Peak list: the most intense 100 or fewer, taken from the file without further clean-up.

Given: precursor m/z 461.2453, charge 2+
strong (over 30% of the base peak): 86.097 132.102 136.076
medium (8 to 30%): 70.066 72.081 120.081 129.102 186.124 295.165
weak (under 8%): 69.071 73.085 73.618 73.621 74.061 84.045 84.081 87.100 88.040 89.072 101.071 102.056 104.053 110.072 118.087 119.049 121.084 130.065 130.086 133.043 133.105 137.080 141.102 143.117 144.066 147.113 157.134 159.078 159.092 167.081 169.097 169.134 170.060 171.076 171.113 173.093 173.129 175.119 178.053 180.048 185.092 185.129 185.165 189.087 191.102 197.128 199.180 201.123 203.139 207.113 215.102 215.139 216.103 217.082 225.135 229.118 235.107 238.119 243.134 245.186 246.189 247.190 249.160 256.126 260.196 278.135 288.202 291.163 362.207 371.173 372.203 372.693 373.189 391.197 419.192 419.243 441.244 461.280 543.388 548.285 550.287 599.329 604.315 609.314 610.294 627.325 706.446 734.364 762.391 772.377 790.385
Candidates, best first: {"GKWPSAYL": 0.80, "none of these": 0.20}
Measured neutral mass: 920.476 Da
Peak assignments:
86.10: Imm-L/I
136.08: Imm-Y
132.10: y1
70.07: Imm-P
295.17: y2
186.12: b2
87.10: Imm-L/I isotope
84.08: Imm-K-NH3
159.09: Imm-W
762.39: a7
627.33: b6
207.11: internal AY-CO
137.08: Imm-Y isotope
372.20: b3
185.09: internal PS
419.19: internal PSAY
235.11: internal AY
133.11: y1 isotope
550.29: y5
609.31: b6-H2O
167.08: internal PS-H2O
790.39: b7
772.38: b7-H2O
371.17: internal WPS
599.33: a6
610.29: b6-NH3
159.08: internal SA
169.10: b2-NH3

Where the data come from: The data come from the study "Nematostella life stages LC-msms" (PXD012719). In terms of species, the sample is from Nematostella vectensis. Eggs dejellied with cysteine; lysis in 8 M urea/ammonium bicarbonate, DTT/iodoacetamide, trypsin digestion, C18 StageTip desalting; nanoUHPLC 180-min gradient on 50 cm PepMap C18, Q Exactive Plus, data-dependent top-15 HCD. Proteins were subjected to digestion with trypsin. Processing: isotope clusters collapsed and converted to charge 1; other peaks left as measured.